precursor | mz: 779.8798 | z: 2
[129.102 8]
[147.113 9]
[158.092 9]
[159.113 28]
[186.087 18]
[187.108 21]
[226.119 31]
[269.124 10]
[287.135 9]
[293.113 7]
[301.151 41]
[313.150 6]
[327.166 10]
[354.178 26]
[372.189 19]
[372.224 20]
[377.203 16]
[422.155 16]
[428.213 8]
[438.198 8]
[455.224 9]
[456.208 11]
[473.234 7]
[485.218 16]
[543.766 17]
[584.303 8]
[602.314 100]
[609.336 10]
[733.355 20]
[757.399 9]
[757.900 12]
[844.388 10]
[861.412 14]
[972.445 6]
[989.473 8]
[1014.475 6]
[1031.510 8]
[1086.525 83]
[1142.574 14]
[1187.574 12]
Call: SVNATPQQMPQTEK (prob. 0.99)
Modifications: none | Molecular formula: C64H107N19O24S | Matched intensity: 82% | Cleavages seen: 10 of 13 | Protein: Presequence protease, mitochondrial (PITRM1, Q5JRX3) | Residues: 781-794 | Organism: Homo sapiens | Precursor neutral mass: 1557.745 Da | Residues the ladder does not order: S1-V2, P10-Q11, T12-E13
Annotation:
147.11 → y(1)+
377.20 → y(3)+
602.31 → y(5)+
733.36 → y(6)+
861.41 → y(7)+
989.47 → y(8)+
1086.53 → y(9)+
543.77 → y(9)++
1187.57 → y(10)+
187.11 → b(2)+
301.15 → b(3)+
372.19 → b(4)+
473.23 → b(5)+
129.10 → y(1)-H2O+
584.30 → y(5)-H2O+
844.39 → y(7)-NH3+
972.45 → y(8)-NH3+
354.18 → b(4)-H2O+
455.22 → b(5)-H2O+
456.21 → b(5)-NH3+
159.11 → a(2)+
158.09 → internal-NA-CO
186.09 → internal-NA
226.12 → internal-PQ
269.12 → internal-NAT-H2O
287.14 → internal-NAT
327.17 → internal-TPQ
485.22 → internal-PQQM

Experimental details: Species of origin: Homo sapiens. Conditions of this sample: clinical group: histologically normal; time: adult; material: CD4+ T cells; extract: basic reversed-phase peptide fractionation; method: basic reversed-phase fractionation, LTQ Orbitrap Elite; fraction: 12. Ion dissociation was performed by HCD.